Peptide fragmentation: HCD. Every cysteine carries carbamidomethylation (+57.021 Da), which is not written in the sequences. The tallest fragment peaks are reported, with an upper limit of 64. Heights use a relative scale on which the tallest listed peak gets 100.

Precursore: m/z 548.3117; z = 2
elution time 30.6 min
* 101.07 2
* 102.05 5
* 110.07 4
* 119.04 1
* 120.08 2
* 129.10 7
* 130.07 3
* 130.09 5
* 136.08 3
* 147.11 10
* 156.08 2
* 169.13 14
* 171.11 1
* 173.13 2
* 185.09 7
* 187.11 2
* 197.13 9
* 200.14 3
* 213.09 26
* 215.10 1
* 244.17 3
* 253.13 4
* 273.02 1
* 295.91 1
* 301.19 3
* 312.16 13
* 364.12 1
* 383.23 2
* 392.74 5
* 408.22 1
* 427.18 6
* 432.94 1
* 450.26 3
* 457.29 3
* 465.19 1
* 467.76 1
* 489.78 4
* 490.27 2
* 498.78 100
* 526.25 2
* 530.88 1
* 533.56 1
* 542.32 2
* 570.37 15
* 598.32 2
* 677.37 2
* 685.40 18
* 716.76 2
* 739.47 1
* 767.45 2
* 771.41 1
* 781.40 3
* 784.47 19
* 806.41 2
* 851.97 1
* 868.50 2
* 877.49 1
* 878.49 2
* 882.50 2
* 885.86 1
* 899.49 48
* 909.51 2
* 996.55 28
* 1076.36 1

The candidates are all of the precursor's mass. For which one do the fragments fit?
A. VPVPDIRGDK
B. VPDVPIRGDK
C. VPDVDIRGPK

The answer is VPDVDIRGPK, option C. Matched b and y ions: 6 for A, 10 for B and 15 for C.

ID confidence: 0.99
Peak assignments: 147.11 -> y1, 244.17 -> y2, 301.19 -> y3, 457.29 -> y4, 570.37 -> y5, 685.40 -> y6, 784.47 -> y7, 392.74 -> y7^2, 899.49 -> y8, 450.26 -> y8^2, 996.55 -> y9, 498.78 -> y9^2, 197.13 -> b2, 312.16 -> b3, 526.25 -> b5, 129.10 -> y1-H2O, 130.09 -> y1-NH3, 767.45 -> y7-NH3, 489.78 -> y9-H2O^2, 490.27 -> y9-NH3^2, 169.13 -> a2, 185.09 -> internal PD-CO, 187.11 -> internal DV-CO, 213.09 -> internal PD, 215.10 -> internal DV, 427.18 -> internal PDVD